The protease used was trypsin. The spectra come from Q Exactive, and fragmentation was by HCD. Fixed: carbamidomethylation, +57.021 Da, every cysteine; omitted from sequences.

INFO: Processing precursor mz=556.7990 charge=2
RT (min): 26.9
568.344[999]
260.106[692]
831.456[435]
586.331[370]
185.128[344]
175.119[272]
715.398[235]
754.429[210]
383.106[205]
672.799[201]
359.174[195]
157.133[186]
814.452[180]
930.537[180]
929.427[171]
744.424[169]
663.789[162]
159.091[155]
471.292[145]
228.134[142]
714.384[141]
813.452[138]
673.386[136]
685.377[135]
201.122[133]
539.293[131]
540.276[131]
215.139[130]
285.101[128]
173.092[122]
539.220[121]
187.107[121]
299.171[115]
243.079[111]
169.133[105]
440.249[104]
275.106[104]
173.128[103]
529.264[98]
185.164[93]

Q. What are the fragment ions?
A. 471.29 y4, 568.34 y5 +P, 754.43 y6 +W, 260.11 b2 +MQ, 359.17 b3 +V, 243.08 b2-NH3, 159.09 immonium W

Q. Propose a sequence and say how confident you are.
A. MQVWPPINK - 0.99

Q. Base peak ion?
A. m/z 568.344 is assigned as y5, that is, the last 5 residues (PPINK), charge 1+.

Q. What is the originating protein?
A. Ribulose bisphosphate carboxylase small subunit, chloroplastic 1 (RBCS1, P69250, Nicotiana sylvestris), residues 58 to 66; it is shared, with other genes numbering 12.